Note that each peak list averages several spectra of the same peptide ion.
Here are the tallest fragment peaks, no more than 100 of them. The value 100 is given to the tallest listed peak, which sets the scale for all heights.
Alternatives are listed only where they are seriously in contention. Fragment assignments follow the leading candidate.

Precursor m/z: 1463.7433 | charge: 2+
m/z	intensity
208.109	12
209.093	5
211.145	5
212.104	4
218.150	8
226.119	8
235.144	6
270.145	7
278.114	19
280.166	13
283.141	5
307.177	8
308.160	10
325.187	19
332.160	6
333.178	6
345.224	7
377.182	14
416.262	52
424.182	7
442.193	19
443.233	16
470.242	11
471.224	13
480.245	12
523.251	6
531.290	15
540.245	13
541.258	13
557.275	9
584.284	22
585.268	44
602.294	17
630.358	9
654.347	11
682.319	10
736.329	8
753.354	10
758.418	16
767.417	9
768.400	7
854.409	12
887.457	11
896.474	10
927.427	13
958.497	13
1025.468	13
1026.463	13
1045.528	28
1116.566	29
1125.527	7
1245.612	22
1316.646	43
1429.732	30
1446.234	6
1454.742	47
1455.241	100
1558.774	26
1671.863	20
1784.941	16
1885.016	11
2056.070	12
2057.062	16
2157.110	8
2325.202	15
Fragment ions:
208.109  b2-H2O
209.093  b2-NH3
212.104  internal NP
226.119  b2
270.145  internal PAT
278.114  internal YN
283.141  internal NPA
307.177  b3-H2O
308.160  b3-NH3
325.187  b3
345.224  y3
377.182  internal VYN
416.262  y4
442.193  internal PATGD
470.242  b4-H2O
471.224  b4-NH3
531.290  y5
541.258  internal PATGDV
584.284  b5-H2O
585.268  b5-NH3
602.294  b5
630.358  y6
682.319  b6-NH3
753.354  b7-NH3
758.418  y7
854.409  b8-NH3
887.457  y8
958.497  y9
1025.468  b10-H2O
1026.463  b10-NH3
1045.528  y10
1116.566  y11
1125.527  b11-NH3
1245.612  y12
1316.646  y13
1429.732  y14
1454.742  p-H2O 2+
1455.241  p-NH3 2+
1558.774  y15
1671.863  y16
1784.941  y17
2056.070  y20
2057.062  y20 iso1
2157.110  y21
2325.202  y23
What it could be:
1. QPVYNPATGDVLLEIAEASAEQVDAAVR (99%)
Mods: none
Formula: C127H204N34O45
Monoisotopic mass: 2925.4720 Da
Share of listed intensity explained: 82%
Cleavages seen: 20 of 27
Protein match: Gamma-aminobutyraldehyde dehydrogenase (patD, P77674)
Location: 19-46
Taxon: Escherichia coli

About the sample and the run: In terms of species, the sample is from Escherichia coli. Peptide fragmentation: HCD.